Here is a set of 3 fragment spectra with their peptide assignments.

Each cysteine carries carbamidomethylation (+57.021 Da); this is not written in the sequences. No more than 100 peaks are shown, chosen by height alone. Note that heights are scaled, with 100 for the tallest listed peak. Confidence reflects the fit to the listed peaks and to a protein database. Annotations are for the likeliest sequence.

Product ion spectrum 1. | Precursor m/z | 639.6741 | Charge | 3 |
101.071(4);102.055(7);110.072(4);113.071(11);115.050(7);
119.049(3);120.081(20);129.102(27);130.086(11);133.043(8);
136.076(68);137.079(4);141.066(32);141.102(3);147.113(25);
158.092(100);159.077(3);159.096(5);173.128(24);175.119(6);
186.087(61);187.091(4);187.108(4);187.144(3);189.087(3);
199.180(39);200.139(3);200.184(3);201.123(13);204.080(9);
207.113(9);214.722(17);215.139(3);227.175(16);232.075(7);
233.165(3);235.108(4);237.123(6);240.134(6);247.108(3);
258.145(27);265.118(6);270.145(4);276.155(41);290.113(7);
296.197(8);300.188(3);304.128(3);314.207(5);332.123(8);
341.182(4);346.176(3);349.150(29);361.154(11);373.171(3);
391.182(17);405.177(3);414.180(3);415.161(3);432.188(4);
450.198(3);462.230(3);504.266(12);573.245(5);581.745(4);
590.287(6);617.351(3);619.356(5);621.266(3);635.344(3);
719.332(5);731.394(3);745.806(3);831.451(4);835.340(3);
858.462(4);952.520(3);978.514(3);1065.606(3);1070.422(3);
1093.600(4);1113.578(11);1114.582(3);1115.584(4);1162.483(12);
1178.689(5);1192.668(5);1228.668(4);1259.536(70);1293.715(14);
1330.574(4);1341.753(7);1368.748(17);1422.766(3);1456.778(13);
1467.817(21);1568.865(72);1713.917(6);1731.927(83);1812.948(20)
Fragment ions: Imm-E = 102.055 | y1-H2O = 129.102 | y1-NH3 = 130.086 | Imm-Y = 136.076 | Imm-Y 13C = 137.079 | y1 = 147.113 | a2 = 158.092 | a2 13C = 159.096 | internal TV-CO = 173.128 | b2 = 186.087 | b2 13C = 187.091 | internal LL-CO = 199.180 | internal LL-CO 13C = 200.184 | internal TV = 201.123 | internal AY-CO = 207.113 | internal LL = 227.175 | internal AY = 235.108 | internal YT-CO = 237.123 | internal YT-H2O = 247.108 | y2-H2O = 258.145 | internal YT = 265.118 | y2 = 276.155 | b3-NH3 = 332.123 | b3 = 349.150 | y3-H2O = 373.171 | y3 = 391.182 | b4-H2O = 432.188 | b4 = 450.198 | y4 = 504.266 | y5 = 617.351 | y11++ = 635.344 | y6 = 731.394 | y10 = 1113.578 | y10 13C = 1114.582 | y10 13C2 = 1115.584 | y12 = 1368.748 | y13 = 1467.817 | y14 = 1568.865 | y15-H2O = 1713.917 | y15 = 1731.927
What it could be:
* NAYTVVRPGEVNLLDEK (0.99)
Molecular formula: C84H137N23O28

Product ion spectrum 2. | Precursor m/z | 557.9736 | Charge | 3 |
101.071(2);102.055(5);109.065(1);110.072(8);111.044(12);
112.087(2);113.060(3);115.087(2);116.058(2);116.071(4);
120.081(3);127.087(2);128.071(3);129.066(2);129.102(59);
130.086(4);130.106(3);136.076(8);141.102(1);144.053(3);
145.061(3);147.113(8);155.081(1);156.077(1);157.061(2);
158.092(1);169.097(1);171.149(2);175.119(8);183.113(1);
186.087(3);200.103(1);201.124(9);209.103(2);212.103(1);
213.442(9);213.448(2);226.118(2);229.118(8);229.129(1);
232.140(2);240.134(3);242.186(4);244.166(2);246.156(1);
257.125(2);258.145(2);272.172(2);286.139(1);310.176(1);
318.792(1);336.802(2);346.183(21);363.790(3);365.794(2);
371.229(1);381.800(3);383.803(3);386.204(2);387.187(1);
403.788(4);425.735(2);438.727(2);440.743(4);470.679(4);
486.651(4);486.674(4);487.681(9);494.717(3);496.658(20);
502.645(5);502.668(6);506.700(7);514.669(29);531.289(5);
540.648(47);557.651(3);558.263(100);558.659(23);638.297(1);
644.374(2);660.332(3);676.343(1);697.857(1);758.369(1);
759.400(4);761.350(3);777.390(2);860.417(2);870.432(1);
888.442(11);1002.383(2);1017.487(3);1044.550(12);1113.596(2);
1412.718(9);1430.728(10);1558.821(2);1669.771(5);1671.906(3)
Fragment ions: Imm-Q = 101.071 | Imm-E = 102.055 | Imm-H = 110.072 | y1-H2O = 129.102 | y1-NH3 = 130.086 | y1-H2O 13C = 130.106 | Imm-Y = 136.076 | y1 = 147.113 | b2 = 242.186 | y2 = 310.176 | b3 = 371.229 | y5 = 676.343 | y6 = 777.390 | y9 = 1044.550 | y12-H2O = 1412.718 | y12 = 1430.728 | y13 = 1558.821 | precursor = 1671.906
What it could be:
* LKEEKPGLTHTQYK (0.90)
Molecular formula: C75H122N20O23

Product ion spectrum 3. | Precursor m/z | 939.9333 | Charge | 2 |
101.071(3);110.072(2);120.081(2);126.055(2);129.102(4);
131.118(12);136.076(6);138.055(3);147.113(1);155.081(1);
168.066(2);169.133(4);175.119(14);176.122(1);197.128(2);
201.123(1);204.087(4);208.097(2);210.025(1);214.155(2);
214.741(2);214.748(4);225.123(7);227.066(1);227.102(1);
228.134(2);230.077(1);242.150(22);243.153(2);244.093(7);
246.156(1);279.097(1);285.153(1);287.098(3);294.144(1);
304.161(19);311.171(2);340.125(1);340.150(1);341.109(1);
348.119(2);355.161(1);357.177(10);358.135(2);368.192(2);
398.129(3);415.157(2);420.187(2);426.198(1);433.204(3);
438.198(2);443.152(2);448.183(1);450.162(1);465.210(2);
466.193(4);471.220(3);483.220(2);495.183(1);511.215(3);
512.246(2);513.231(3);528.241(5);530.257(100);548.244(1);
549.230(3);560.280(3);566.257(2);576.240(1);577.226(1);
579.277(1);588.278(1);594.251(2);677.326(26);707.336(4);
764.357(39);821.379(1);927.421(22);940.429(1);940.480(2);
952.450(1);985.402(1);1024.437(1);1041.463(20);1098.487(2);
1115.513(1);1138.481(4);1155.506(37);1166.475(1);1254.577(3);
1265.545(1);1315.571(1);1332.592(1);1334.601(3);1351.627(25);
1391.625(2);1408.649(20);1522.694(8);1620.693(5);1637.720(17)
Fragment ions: Imm-Q = 101.071 | Imm-F = 120.081 | Imm-Y = 136.076 | internal GP = 155.081 | internal PV-CO = 169.133 | y1 = 175.119 | y1 13C = 176.122 | internal PV = 197.128 | a2 = 214.155 | b2-NH3 = 225.123 | internal PE = 227.102 | internal DN = 230.077 | b2 = 242.150 | b2 13C = 243.153 | internal QD = 244.093 | internal DNG = 287.098 | y2 = 304.161 | internal PVN = 311.171 | b3-NH3 = 340.150 | b3 = 357.177 | internal QDN = 358.135 | internal NGPV = 368.192 | internal QDNG = 415.157 | y3 = 433.204 | b4 = 471.220 | b5-NH3 = 511.215 | y4-H2O = 512.246 | y4-NH3 = 513.231 | b5 = 528.241 | y4 = 530.257 | internal PVNNY = 588.278 | y5 = 677.326 | b7-NH3 = 707.336 | y6 = 764.357 | b8-NH3 = 821.379 | y7 = 927.421 | b9 = 952.450 | y8-NH3 = 1024.437 | y8 = 1041.463 | b10-NH3 = 1098.487 | b10 = 1115.513 | y9-NH3 = 1138.481 | y9 = 1155.506 | y10 = 1254.577 | b12-NH3 = 1332.592 | y11-NH3 = 1334.601 | y11 = 1351.627 | y12-NH3 = 1391.625 | y12 = 1408.649 | y13 = 1522.694 | y14-NH3 = 1620.693 | y14 = 1637.720
What it could be:
* IQDNGPVNNYSFPEER (0.99)
Molecular formula: C81H119N23O29

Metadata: The biological material was derived from Nicotiana benthamiana. Protease used: trypsin. Processing: isotope clusters collapsed and converted to charge 1; other peaks left as measured.